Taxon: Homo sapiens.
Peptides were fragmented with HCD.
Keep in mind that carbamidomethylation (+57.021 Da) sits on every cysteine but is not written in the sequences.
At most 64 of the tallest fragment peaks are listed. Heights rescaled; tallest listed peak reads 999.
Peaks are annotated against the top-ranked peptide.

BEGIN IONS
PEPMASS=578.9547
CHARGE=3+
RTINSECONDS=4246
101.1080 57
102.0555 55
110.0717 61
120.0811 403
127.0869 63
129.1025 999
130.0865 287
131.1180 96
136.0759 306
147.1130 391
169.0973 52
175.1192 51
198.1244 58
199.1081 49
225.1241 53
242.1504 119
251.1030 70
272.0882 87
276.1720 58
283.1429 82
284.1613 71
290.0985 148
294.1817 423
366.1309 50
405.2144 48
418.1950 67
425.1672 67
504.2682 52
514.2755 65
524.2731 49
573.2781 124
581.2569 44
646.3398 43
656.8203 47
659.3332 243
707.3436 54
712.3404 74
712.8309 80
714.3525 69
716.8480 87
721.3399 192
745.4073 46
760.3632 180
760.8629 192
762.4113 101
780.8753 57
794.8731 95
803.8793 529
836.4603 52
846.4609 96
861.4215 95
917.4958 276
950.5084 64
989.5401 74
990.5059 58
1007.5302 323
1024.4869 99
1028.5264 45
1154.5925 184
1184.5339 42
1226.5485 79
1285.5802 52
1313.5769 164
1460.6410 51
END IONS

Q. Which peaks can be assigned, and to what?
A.
147.1130  y(1) +K
294.1817  y(2) +F
524.2731  y(4) +TE
836.4603  y(7) +GRV
950.5084  y(8) +N
1007.5302  y(9) +G
504.2682  y(9)++
1154.5925  y(10) +F
659.3332  y(11)++ +Y
716.8480  y(12)++ +D
760.3632  y(13)++ +S
803.8793  y(14)++ +S
418.1950  b(4)
581.2569  b(5) +Y
656.8203  b(12)++
721.3399  b(13)++ +E
794.8731  b(14)++ +F
129.1025  y(1)-H2O
130.0865  y(1)-NH3
276.1720  y(2)-H2O
405.2144  y(3)-H2O
762.4113  y(6)-NH3
990.5059  y(9)-NH3
198.1244  b(2)-H2O
199.1081  b(2)-NH3
712.3404  b(13)-H2O++
712.8309  b(13)-NH3++
101.1080  a(1)
573.2781  precursor-NH3+++
272.0882  int. SSD-H2O
290.0985  int. SSD
366.1309  int. SDY
102.0555  immonium E
120.0811  immonium F
136.0759  immonium Y
760.8629  y(13)++ isotope

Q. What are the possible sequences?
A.
  KSSDYFGNGRVTEFK, probability 0.99

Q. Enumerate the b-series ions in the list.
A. b4, b5, b12, b13 and b14.

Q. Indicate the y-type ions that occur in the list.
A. y1, y2, y4, y7, y8, y9, y10, y11, y12, y13 and y14.

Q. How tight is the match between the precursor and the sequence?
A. The m/z should be 578.9530 in theory, so the error is +2.9 ppm.